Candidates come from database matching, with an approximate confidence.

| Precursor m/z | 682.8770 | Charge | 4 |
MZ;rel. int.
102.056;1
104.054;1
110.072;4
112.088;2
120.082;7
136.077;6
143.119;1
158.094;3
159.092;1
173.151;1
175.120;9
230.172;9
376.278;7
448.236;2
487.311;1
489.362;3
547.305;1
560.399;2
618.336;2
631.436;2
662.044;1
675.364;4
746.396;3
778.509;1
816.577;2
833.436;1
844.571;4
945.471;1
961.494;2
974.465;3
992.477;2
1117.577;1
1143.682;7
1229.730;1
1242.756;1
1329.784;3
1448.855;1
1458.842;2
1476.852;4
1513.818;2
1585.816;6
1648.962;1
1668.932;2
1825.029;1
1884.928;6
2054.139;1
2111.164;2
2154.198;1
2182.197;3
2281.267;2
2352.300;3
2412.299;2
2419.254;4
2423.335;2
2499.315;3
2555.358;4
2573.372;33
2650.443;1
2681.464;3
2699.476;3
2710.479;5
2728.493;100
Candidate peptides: unidentified
Precursor neutral mass: 2727.479 Da

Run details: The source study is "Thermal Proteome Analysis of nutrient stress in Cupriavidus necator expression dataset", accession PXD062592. The sample derives from Cupriavidus necator H16. Sample conditions: strain: H16; material: cells. Proteolysis: trypsin. Mass spectrometer: Q Exactive. Multiply charged fragments may be listed at their singly charged m/z, since the data were charge-deconvoluted.